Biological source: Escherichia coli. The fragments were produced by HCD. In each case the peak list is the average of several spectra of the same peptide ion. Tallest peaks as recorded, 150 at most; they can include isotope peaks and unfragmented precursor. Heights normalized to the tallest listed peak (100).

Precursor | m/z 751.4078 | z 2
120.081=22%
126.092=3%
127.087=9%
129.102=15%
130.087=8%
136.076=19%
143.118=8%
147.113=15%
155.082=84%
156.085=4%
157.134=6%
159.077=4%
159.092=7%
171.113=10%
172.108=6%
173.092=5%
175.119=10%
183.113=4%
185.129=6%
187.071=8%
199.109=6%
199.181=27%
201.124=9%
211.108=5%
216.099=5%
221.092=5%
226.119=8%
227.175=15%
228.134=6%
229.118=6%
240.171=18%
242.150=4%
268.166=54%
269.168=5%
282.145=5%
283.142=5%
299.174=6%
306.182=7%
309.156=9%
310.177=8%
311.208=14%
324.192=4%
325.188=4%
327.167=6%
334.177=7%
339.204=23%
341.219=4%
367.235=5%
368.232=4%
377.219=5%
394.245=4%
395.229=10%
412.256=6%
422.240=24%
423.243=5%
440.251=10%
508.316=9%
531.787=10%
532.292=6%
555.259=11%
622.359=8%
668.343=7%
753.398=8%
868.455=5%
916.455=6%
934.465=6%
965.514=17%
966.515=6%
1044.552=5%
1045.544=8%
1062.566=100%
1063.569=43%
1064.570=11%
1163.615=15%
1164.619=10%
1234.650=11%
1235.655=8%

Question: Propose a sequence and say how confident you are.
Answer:
1. PGIATPPSLLNMYK (almost certain)

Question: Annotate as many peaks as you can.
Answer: 1062.566 y9 | 155.082 b2 | 268.166 b3 | 1063.569 y9 13C | 199.181 internal LL-CO | 422.240 b5-H2O | 339.204 b4 | 136.076 imm(Y) | 240.171 a3 | 965.514 y8 | 147.113 y1 | 129.102 y1-H2O | 227.175 internal LL | 1163.615 y10 | 311.208 a4 | 1234.650 y11 | 555.259 y4 | 1064.570 y9 13C2 | 395.229 internal PPSL | 531.787 y9++ | 171.113 internal GI | 440.251 b5 | 1164.619 y10 13C | 127.087 a2 | 201.124 internal SL | 508.316 internal PPSLL | 130.087 y1-NH3 | 310.177 y2 | 143.118 internal GI-CO | 1235.655 y11 13C | 1045.544 y9-NH3 | 622.359 internal PPSLLN | 668.343 y5 | 412.256 a5 | 157.134 internal IA-CO | 185.129 internal IA | 228.134 internal LN | 966.515 y8 13C | 532.292 y9++ 13C | 199.109 internal TP | 269.168 b3 13C | 282.145 internal PPS | 173.092 internal AT | 423.243 b5-H2O 13C | 868.455 y7 | 242.150 internal GIA | 341.219 internal LLN | 156.085 b2 13C | 183.113 internal SL-H2O